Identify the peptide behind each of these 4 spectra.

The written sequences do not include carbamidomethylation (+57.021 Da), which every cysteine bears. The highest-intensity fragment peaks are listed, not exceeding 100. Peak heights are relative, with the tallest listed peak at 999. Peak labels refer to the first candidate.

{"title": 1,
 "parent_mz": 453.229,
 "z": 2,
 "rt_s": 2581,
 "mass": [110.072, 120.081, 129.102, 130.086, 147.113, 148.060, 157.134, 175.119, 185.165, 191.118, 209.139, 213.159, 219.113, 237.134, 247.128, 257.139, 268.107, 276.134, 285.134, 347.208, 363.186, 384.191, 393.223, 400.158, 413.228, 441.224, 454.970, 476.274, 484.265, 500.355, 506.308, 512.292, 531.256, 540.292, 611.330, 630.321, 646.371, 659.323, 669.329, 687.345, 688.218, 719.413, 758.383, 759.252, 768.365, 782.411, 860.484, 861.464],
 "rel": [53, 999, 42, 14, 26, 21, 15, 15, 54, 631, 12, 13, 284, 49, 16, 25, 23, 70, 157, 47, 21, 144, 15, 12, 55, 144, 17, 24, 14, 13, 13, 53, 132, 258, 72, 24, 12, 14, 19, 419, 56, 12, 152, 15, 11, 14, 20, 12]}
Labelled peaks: 148.060: y1, 247.128: y2, 384.191: y3, 531.256: y4, 630.321: y5, 687.345: y6, 758.383: y7, 219.113: b2, 276.134: b3, 659.323: b6, 669.329: y6-H2O, 191.118: a2, 209.139: internal HV-CO, 237.134: internal HV, 257.139: internal FH-CO, 285.134: internal FH, 441.224: internal GVFH, 110.072: Imm-H, 120.081: Imm-F
Call: FAGVFHVE
Match confidence: 99%
PTMs: none | Intensity explained: 78% | Organism: Homo sapiens | Precursor neutral mass: 904.443 Da | Residues the ladder does not order: none

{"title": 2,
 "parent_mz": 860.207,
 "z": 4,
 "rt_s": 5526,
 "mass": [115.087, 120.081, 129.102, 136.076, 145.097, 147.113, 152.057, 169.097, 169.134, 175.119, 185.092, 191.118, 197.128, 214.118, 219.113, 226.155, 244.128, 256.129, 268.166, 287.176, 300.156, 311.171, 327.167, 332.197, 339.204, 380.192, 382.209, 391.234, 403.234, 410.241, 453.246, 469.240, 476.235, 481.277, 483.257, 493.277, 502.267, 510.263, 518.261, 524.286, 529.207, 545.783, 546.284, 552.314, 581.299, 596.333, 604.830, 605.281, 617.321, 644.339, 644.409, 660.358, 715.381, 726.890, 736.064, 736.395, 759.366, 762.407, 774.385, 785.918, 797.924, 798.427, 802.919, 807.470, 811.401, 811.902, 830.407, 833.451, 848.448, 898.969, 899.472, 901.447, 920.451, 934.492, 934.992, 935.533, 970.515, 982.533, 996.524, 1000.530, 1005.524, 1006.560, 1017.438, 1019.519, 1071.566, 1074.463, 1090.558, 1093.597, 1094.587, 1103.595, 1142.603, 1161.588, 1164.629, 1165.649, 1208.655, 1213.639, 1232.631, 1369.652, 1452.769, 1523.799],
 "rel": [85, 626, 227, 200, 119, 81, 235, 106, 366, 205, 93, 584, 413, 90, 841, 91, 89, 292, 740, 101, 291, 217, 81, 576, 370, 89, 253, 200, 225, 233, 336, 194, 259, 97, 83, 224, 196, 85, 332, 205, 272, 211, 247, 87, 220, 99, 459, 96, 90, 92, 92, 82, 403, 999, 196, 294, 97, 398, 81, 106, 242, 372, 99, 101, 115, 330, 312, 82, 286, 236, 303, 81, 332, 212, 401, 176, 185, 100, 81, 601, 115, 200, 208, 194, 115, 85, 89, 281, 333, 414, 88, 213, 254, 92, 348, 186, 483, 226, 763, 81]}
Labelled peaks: 476.235: y4, 605.281: y5, 1000.530: y9, 1071.566: y10, 1142.603: y11, 1213.639: y12, 1452.769: y15, 726.890: y15^2, 1523.799: y16, 762.407: y16^2, 797.924: y17^2, 848.448: y18^2, 898.969: y19^2, 934.492: y20^2, 1005.524: y22^2, 1103.595: y24^2, 736.064: y24^3, 219.113: b2, 332.197: b3, 403.234: b4, 518.261: b5, 920.451: b9, 1019.519: b10, 1090.558: b11, 1161.588: b12, 1232.631: b13, 996.524: y22-H2O^2, 1094.587: y24-H2O^2, 191.118: a2, 169.097: internal AP, 169.134: internal PV-CO, 185.092: internal PS, 197.128: internal PV, 214.118: internal AAA, 244.128: internal AAT, 256.129: internal PSA, 268.166: internal APV, 300.156: internal LAD, 311.171: internal AAAP, 339.204: internal AAPV, 382.209: internal PAAAA, 410.241: internal PVAAA, 453.246: internal PAAAAA, 502.267: internal PSAFV, 120.081: Imm-F, 736.395: y24^3 isotope, 798.427: y17^2 isotope, 899.472: y19^2 isotope, 934.992: y20^2 isotope
Call: AFLADPSAFVAAAPVAAATTAAPAAAAAPAKVEAKEE
Match confidence: 99%
PTMs: none | Intensity explained: 65% | Organism: Homo sapiens | Precursor neutral mass: 3436.799 Da | Residues the ladder does not order: A1-F2, P6-F9, P14-V15, P23-A25, P29-V32, A34-E37

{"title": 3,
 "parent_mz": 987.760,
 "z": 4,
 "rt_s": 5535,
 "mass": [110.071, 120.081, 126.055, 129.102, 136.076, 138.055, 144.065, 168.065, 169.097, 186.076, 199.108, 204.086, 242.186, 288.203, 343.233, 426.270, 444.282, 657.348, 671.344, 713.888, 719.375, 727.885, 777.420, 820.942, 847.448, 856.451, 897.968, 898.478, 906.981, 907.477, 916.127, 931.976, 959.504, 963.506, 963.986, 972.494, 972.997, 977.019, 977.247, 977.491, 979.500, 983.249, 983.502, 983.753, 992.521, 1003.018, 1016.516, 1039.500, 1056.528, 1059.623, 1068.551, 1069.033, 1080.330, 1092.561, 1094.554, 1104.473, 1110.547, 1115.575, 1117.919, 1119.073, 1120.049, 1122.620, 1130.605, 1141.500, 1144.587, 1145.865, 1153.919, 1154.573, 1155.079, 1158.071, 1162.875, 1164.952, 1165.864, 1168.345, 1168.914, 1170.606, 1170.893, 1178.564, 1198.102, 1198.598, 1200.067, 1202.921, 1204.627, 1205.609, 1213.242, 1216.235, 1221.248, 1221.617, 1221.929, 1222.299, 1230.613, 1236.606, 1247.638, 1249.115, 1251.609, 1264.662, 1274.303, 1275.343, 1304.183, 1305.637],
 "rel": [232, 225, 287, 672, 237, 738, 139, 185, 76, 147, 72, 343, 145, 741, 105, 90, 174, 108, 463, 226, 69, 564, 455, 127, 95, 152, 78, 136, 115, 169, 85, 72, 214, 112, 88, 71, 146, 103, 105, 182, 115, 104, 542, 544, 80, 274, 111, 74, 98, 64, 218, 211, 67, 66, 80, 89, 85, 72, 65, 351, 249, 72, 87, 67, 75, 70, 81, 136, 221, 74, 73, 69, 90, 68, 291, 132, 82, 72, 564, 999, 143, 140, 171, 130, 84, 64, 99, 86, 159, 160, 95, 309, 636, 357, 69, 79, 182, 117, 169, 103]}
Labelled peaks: 288.203: y2, 1130.605: y10, 959.504: y17^2, 1003.018: y18^2, 1068.551: y19^2, 1119.073: y20^2, 1154.573: y21^2, 1198.102: y22^2, 1247.638: y23^2, 1304.183: y24^2, 1168.914: y32^3, 242.186: b2, 343.233: b3, 444.282: b4, 977.491: b9, 1204.627: b11, 671.344: b12^2, 727.885: b13^2, 777.420: b14^2, 820.942: b15^2, 856.451: b16^2, 906.981: b17^2, 972.494: b18^2, 1144.587: b22^2, 1110.547: y20-NH3^2, 426.270: b4-H2O, 719.375: b13-NH3^2, 847.448: b16-H2O^2, 897.968: b17-H2O^2, 898.478: b17-NH3^2, 963.506: b18-H2O^2, 963.986: b18-NH3^2, 983.249: precursor-H2O^4, 983.502: precursor-NH3^4, 199.108: internal TP, 110.071: Imm-H, 120.081: Imm-F, 136.076: Imm-Y, 907.477: b17^2 isotope, 972.997: b18^2 isotope, 983.753: precursor-NH3^4 isotope, 1155.079: y21^2 isotope, 1198.598: y22^2 isotope
Call: KLTTPTYGDLNHLVSATMSGVTTCLRFPGQLNADLR
Match confidence: 90%
PTMs: only the fixed ones | Intensity explained: 57% | Precursor neutral mass: 3947.011 Da | Residues the ladder does not order: K1-L2, P5-D9, L10-N11, G20-T22, T23-R26, F27-D34, L35-R36

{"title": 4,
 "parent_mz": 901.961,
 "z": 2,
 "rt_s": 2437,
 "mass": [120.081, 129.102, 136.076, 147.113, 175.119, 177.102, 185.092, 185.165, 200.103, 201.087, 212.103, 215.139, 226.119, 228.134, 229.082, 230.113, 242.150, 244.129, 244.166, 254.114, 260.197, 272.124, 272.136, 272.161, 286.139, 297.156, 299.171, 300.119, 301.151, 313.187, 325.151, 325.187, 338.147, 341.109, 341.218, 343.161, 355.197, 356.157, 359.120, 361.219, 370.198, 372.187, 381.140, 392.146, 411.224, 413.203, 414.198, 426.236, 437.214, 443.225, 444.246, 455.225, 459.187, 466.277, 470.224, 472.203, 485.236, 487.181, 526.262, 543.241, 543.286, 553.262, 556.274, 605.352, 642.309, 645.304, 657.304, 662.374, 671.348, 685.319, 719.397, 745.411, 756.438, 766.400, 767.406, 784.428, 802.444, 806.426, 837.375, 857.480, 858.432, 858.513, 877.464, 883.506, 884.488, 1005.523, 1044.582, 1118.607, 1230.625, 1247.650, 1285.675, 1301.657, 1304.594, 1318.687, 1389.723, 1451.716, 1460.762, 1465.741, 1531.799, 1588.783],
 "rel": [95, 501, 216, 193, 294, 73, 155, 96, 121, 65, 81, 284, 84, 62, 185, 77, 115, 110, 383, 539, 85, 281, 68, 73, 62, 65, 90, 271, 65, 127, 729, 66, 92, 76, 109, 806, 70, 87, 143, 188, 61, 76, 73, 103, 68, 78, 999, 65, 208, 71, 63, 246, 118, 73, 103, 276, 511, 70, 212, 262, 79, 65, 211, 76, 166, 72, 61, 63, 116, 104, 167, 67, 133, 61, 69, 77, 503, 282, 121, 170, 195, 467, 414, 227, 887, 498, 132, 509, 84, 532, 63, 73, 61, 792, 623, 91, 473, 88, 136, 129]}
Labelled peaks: 215.139: y2, 605.352: y5, 662.374: y6, 719.397: y7, 806.426: y8, 877.464: y9, 1005.523: y10, 1118.607: y11, 1247.650: y12, 1318.687: y13, 1389.723: y14, 1460.762: y15, 1531.799: y16, 766.400: y16^2, 185.092: b2, 272.124: b3, 343.161: b4, 414.198: b5, 485.236: b6, 556.274: b7, 685.319: b8, 1451.716: b16, 1588.783: b17, 1230.625: y12-NH3, 1301.657: y13-NH3, 254.114: b3-H2O, 325.151: b4-H2O, 244.129: a3, 200.103: internal QA, 201.087: internal AE, 212.103: internal GGP, 230.113: internal ASA, 242.150: internal LQ, 301.151: internal ASAA, 313.187: internal LQA
Call: [Acetyl]-AASAAAAELQASGGPRHPV
Match confidence: 99%
PTMs: acetylation on the N-terminus | Intensity explained: 52% | Organism: Homo sapiens | Precursor neutral mass: 1801.907 Da | Residues the ladder does not order: A1-A2, P15-R16, P18-V19

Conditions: The sample under study is from Homo sapiens. These are HCD spectra.